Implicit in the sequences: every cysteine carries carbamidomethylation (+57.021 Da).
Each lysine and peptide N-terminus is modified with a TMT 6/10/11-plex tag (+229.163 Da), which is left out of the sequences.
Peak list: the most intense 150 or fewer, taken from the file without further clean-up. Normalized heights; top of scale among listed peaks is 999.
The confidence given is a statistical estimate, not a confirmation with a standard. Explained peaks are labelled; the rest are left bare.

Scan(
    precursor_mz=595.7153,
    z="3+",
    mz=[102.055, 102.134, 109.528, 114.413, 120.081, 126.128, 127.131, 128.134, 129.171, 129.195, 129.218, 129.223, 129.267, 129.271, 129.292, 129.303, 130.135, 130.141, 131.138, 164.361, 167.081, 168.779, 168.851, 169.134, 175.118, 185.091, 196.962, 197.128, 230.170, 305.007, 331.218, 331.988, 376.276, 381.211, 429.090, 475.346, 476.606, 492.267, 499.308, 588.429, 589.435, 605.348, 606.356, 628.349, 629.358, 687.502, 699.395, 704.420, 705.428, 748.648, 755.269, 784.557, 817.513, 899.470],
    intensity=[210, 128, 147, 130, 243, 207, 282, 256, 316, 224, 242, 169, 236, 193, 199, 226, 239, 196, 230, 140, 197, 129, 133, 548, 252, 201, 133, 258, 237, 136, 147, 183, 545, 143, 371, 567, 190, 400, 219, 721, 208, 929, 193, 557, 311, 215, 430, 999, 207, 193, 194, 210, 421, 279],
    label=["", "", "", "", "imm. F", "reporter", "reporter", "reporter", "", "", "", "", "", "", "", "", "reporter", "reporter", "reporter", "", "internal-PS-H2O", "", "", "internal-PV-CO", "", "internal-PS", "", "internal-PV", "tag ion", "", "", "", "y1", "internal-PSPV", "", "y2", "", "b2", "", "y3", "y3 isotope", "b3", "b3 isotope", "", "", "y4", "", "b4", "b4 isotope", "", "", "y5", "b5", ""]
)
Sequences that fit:
#1 DFLVIPSPVLVK (near certain)
Molecular formula: C81[13C]8H147N15[15N]2O20
Calculated monoisotopic mass: 1784.1217 Da
Precursor error: +1.3 ppm
Protein match: Phosphatidylinositol 4-kinase alpha (Pi4ka, O08662)
Protein positions: 503-514
Protein's organism: Rattus norvegicus
Precursor neutral mass: 1784.124 Da
Order taken from the database: D1-F2, P6-S7

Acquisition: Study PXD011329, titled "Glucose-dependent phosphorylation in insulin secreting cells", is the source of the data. Derived from Rattus norvegicus. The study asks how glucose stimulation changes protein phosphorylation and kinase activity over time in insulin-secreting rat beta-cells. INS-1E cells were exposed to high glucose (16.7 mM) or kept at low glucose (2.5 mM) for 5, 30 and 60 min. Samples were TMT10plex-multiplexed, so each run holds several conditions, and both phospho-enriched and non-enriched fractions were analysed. Sample conditions: strain: INS-1E; material: cell lysate; medium: Krebs-Ringer bicarbonate HEPES buffer; multiplexed conditions: high glucose 16.7 mM and low glucose 2.5 mM at 5, 30 and 60 min. The proteins underwent trypsin digestion. The experiment used LTQ Orbitrap Elite as its mass spectrometer.